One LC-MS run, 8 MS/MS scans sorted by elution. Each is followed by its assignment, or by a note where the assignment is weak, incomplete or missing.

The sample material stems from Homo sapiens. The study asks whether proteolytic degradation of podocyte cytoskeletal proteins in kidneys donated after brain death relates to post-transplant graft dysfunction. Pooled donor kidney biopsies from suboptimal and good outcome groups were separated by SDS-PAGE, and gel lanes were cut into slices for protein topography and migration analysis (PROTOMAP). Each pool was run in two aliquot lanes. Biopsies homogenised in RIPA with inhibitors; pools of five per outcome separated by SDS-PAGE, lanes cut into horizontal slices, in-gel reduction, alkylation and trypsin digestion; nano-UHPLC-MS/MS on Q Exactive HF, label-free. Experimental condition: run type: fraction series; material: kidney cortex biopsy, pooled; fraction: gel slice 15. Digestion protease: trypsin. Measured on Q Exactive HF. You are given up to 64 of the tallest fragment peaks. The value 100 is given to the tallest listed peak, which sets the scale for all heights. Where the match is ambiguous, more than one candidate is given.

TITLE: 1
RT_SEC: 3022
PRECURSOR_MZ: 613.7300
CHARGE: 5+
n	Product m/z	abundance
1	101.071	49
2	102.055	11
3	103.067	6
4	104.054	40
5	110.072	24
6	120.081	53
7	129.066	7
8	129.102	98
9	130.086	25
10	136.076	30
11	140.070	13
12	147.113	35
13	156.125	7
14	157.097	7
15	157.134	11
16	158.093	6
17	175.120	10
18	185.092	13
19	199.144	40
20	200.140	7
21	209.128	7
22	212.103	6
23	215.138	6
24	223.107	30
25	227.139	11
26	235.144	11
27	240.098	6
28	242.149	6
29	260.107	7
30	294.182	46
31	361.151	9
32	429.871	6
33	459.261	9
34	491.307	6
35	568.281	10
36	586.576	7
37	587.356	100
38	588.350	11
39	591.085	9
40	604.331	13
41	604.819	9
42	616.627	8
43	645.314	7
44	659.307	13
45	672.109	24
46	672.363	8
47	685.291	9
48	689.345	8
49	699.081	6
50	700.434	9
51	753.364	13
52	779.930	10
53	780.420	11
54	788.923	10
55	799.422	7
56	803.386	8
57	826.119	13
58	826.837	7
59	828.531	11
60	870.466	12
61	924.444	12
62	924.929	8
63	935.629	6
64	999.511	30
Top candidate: QTMQVDEHARPQTTLEQLQKLPPVFK selected as M+2 [0.55]
Explained peaks:
ion	m/z
a(1)	101.07
imm(E)	102.06
imm(M)	104.05
imm(H)	110.07
imm(F)	120.08
y(1)-H2O	129.10
y(1)-NH3	130.09
y(1)	147.11
b(2)-H2O	212.10
int TL	215.14
int QL	242.15
int MQ	260.11
y(2)	294.18
b(3)	361.15
y(5)	587.36
b(6)-H2O	685.29
y(6)	700.43
b(14)-H2O++	803.39
y(7)	828.53
b(16)-H2O++	924.44
b(16)-NH3++	924.93

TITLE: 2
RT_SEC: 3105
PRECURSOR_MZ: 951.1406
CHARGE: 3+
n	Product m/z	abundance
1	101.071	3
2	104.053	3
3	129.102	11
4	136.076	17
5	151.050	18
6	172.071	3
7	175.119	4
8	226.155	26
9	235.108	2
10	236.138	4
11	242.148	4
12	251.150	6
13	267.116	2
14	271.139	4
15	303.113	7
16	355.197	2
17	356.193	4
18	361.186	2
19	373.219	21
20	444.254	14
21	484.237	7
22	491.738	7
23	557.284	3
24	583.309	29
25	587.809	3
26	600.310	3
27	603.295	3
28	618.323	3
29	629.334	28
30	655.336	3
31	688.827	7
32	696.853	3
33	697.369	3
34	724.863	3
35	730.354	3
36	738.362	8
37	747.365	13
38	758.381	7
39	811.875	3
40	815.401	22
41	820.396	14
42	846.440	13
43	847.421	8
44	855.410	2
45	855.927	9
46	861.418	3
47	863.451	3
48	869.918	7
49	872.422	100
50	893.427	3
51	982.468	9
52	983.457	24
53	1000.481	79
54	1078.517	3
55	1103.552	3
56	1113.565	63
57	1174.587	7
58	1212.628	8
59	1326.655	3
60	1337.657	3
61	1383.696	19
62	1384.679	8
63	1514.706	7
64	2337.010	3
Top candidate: AGIPKEEVKEAYMGNVLQGGEGQAPTR and a sodium ion in place of a proton (+21.982 Da), position not fixed by the fragments [0.90]
Organism: Homo sapiens
Explained peaks:
ion	m/z
a(2)	101.07
imm(M)	104.05
imm(Y)	136.08
int GN	172.07
y(1)	175.12
int PK	226.16
int AY	235.11
b(3)	242.15
int GNV	271.14
int MGN	303.11
y(3)-NH3	356.19
y(3)	373.22
y(4)	444.25
y(10)-H2O++	491.74
y(11)++	557.28
b(11)++	587.81
b(6)-H2O	600.31
b(6)	618.32
y(6)	629.33
y(13)-NH3++	655.34
b(7)	747.37
y(7)	758.38
b(15)-NH3++	811.88
y(8)	815.40
b(15)++	820.40
b(8)	846.44
y(9)-NH3	855.41
b(16)-NH3++	861.42
b(16)++	869.92
y(9)	872.42
y(10)-H2O	982.47
y(10)-NH3	983.46
y(10)	1000.48
b(10)	1103.55
y(11)	1113.57
b(11)	1174.59
y(12)	1212.63
y(13)	1326.66
b(12)	1337.66
y(14)	1383.70

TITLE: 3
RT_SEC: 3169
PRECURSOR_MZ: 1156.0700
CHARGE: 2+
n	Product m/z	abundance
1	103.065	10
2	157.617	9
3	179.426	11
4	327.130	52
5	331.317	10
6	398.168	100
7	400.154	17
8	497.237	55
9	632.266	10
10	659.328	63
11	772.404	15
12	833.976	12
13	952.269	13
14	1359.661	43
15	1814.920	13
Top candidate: (+26)-DGQAVLENVSEGGKELPGC(cam)LGR [0.40]
Explained peaks:
ion	m/z
b(3)	327.13
b(4)	398.17
b(5)	497.24
y(6)	659.33
y(7)	772.40
y(13)	1359.66
y(17)	1814.92

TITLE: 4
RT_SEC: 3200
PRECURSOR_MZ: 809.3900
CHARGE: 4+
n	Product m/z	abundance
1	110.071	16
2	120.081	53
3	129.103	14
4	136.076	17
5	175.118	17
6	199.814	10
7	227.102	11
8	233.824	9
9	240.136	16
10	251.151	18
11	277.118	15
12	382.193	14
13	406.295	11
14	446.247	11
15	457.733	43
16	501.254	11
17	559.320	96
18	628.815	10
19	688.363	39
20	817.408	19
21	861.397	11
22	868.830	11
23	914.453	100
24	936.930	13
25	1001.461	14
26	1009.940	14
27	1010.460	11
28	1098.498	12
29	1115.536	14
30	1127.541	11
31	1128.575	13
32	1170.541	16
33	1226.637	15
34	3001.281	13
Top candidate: ASDESVLSMHKVC(cam)EAGGLFVNSPEEPSLSR selected as M+2 [0.60]
Explained peaks:
ion	m/z
imm(H)	110.07
imm(F)	120.08
y(1)	175.12
int PE	227.10
y(8)++	457.73
y(9)++	501.25
y(5)	559.32
y(6)	688.36
y(7)	817.41
y(8)	914.45
b(19)-NH3++	1001.46
y(10)-NH3	1098.50
y(10)	1115.54

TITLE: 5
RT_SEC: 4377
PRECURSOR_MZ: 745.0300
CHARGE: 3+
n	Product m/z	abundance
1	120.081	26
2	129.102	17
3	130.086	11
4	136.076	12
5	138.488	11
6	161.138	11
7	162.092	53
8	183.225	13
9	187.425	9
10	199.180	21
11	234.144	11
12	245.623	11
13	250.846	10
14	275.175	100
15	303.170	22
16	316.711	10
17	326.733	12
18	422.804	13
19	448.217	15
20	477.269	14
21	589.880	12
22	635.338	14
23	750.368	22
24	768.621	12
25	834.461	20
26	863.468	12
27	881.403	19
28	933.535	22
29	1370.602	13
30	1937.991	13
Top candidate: (+26)-IYFGKDIPNMFMDSAGSVSK [0.40]
Explained peaks:
ion	m/z
imm(F)	120.08
y(1)-H2O	129.10
y(1)-NH3	130.09
imm(Y)	136.08
y(2)	234.14
a(2)	275.18
b(2)	303.17
int FGKD	448.22
y(5)	477.27
y(7)	635.34
b(6)	750.37
b(7)	863.47
y(9)	881.40
y(13)	1370.60

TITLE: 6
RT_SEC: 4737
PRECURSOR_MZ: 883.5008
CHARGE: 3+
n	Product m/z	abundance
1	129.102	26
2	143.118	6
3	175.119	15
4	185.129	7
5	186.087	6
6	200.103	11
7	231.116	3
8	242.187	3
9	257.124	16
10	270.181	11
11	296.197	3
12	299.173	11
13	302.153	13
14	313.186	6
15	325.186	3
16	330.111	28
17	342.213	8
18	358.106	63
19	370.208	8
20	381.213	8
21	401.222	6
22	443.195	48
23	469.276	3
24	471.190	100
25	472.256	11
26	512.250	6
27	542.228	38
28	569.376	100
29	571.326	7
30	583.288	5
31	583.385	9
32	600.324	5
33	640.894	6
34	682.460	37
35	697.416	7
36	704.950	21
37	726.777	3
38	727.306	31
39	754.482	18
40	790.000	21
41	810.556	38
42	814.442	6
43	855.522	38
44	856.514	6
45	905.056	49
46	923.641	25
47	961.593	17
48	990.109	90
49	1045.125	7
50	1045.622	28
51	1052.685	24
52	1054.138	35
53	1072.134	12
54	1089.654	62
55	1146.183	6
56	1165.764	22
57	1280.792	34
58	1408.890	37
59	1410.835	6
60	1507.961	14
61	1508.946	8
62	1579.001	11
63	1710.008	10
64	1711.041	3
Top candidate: C(pyrocam)DVIAQGIVMAVKDLEIKIPVVVR [0.70]
Explained peaks:
ion	m/z
y(1)	175.12
int IA	185.13
int QG	186.09
int AQ	200.10
int VM	231.12
int IK	242.19
int AQG	257.12
int GIV	270.18
int PVV	296.20
int QGI	299.17
int VMA	302.15
int IAQ	313.19
a(3)	330.11
b(3)	358.11
int IAQG	370.21
int GIVM	401.22
a(4)	443.20
b(4)	471.19
b(5)	542.23
y(5)	569.38
y(10)++	583.39
y(11)++	640.89
y(6)	682.46
y(12)++	704.95
b(7)	727.31
y(13)++	754.48
y(14)++	790.00
y(7)	810.56
y(15)++	855.52
y(16)++	905.06
y(8)	923.64
y(17)++	961.59
y(18)++	990.11
y(19)-H2O++	1045.13
y(19)-NH3++	1045.62
y(9)	1052.69
y(19)++	1054.14
y(20)++	1089.65
y(10)	1165.76
y(11)	1280.79
y(12)	1408.89
y(13)	1507.96
y(14)	1579.00

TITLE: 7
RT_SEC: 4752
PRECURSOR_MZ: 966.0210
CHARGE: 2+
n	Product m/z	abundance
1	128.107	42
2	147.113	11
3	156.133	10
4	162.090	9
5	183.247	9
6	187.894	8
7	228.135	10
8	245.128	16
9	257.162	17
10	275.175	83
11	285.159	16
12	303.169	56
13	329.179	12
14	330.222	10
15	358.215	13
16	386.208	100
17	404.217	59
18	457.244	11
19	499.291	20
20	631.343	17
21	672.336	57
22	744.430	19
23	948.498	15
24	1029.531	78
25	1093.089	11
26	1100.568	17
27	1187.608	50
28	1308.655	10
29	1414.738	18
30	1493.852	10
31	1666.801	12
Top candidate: (ac)-IFTLNLSAPFISQFYK [0.90]
Precursor error: +1.8 ppm
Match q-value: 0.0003
Organism: Homo sapiens
Explained peaks:
ion	m/z
a(1)	128.11
y(1)	147.11
int LN	228.14
int PF	245.13
a(2)	275.18
b(2)-H2O	285.16
b(2)	303.17
int TLN	329.18
int PFI	358.22
b(3)-H2O	386.21
b(3)	404.22
y(3)	457.24
b(4)-H2O	499.29
b(5)	631.34
y(5)	672.34
b(6)	744.43
y(8)	1029.53
y(9)	1100.57
y(10)	1187.61
y(12)	1414.74

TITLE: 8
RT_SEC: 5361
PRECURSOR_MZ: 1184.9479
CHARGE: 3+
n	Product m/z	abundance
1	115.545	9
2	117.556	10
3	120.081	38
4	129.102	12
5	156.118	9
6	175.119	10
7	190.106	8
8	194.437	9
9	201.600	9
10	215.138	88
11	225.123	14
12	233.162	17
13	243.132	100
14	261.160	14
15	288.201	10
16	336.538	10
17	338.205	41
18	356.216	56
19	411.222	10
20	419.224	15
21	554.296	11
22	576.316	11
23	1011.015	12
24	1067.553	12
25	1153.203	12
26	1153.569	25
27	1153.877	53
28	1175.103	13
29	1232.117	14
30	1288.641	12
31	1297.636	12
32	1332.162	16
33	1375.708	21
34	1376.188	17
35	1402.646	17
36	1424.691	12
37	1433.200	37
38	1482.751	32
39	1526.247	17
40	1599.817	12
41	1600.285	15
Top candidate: EILFSVDSSINQSIGGVILFHETLYQKDSQGK [0.60]
Explained peaks:
ion	m/z
imm(F)	120.08
y(1)-H2O	129.10
y(4)-NH3++	201.60
a(2)	215.14
b(2)-H2O	225.12
b(2)	243.13
int LF	261.16
b(3)-H2O	338.21
b(3)	356.22
y(4)	419.22